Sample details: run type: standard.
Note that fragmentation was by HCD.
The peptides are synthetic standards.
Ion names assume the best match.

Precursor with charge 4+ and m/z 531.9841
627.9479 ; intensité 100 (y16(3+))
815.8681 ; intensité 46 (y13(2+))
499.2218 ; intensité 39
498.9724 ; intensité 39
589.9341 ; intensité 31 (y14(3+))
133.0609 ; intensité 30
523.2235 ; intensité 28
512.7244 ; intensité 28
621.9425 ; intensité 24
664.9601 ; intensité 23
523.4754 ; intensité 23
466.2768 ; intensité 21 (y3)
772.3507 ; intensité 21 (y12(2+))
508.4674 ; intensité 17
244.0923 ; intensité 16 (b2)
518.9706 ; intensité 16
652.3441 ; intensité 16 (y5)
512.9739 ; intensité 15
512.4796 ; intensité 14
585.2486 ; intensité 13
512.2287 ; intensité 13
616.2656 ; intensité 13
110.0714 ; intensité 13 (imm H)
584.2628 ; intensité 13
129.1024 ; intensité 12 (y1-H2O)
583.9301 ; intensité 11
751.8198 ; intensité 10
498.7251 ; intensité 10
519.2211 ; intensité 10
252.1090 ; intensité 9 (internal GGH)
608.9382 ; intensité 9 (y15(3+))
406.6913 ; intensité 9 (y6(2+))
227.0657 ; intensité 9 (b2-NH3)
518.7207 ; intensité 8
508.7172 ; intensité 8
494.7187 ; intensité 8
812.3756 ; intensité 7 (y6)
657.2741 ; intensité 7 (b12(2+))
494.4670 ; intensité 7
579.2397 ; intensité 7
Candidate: DQGGHSGERPYEC[Carbamidomethyl]GEYRK
Assignment confidence: 0.90
Also possible: none in contention
Modifications: carbamidomethylation on C13
Elemental formula: C87H129N29O32S
Precursor mass error: -0.3 ppm
Share of listed intensity explained: 43%
Backbone bonds with an ion: 8 of 17
Measured neutral mass: 2123.907 Da
Order not fixed by the main ion series: D1-Q2, G7-E12, G14-E15, Y16-K18